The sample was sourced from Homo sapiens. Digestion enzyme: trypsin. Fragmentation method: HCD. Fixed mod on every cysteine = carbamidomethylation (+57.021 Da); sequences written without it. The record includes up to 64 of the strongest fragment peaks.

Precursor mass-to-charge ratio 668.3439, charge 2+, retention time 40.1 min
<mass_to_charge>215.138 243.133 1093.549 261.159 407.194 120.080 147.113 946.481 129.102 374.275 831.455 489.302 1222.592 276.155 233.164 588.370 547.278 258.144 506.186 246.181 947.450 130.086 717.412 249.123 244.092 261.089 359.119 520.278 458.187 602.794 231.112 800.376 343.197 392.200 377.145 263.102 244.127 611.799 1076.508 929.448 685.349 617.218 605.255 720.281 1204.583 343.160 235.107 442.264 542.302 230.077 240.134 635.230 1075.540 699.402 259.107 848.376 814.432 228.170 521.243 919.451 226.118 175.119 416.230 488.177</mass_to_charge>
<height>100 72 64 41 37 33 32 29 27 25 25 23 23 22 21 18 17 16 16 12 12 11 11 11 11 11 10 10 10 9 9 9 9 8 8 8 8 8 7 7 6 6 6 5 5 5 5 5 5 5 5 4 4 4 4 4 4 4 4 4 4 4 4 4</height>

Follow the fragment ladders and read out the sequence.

The precursor at m/z 668.3439 with charge 2+ has a neutral mass of 1334.673 Da.

With water plus a proton (19.018) as the starting point, the y ladder from the C-terminus reads:
y1 147.113: +128.095 = K
y2 246.181: +99.068 = V
y3 374.275: +128.094 = K
y4 489.302: +115.027 = D
y5 588.370: +99.068 = V
y6 717.412: +129.042 = E
y7 831.455: +114.043 = N
y8 946.481: +115.026 = D
y9 1093.549: +147.068 = F
y10 1222.592: +129.043 = E
Gap from the last y ion to MH+: 113.09 = L/I

Match = IEFDNEVDKVK, mass (calc.) = 1334.672 Da. These steps cannot tell L from I.

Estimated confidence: confident
Peak labels:
y1	147.113
y2	246.181
y3	374.275
y4	489.302
y5	588.370
y6	717.412
y7	831.455
y7^2	416.230
y8	946.481
y9	1093.549
y9^2	547.278
y10	1222.592
y10^2	611.799
b2	243.133
y1-18	129.102
y1-17	130.086
y2-18	228.170
y6-18	699.402
y7-17	814.432
y8-17	929.448
y9-18	1075.540
y10-18	1204.583
y10-18^2	602.794
a2	215.138
internal DN	230.077
internal FD-28	235.107
internal NE	244.092
internal DK	244.127
internal FD	263.102
internal NEV	343.160
internal VDK	343.197
internal DNE	359.119
internal FDN	377.145
internal VDKV	442.264
internal DNEV	458.187
internal EFDN	506.186
imm(F)	120.080